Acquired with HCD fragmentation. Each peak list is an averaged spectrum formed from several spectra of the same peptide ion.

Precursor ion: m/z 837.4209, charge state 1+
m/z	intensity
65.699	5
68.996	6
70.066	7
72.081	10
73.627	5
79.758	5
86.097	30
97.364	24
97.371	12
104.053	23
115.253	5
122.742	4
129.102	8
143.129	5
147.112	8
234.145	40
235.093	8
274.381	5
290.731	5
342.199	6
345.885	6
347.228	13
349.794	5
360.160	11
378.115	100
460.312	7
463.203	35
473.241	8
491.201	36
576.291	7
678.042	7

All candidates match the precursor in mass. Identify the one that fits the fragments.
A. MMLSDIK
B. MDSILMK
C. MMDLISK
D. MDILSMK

The answer is C.

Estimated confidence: 99%
Fragment ions: 378.115: b3 | 234.145: y2 | 491.201: b4 | 463.203: a4 | 86.097: imm(L/I) | 104.053: imm(M) | 347.228: y3 | 360.160: MDL internal | 147.112: y1 | 129.102: y1-H2O | 235.093: a2 | 473.241: MDLI internal | 460.312: y4 | 342.199: DLI internal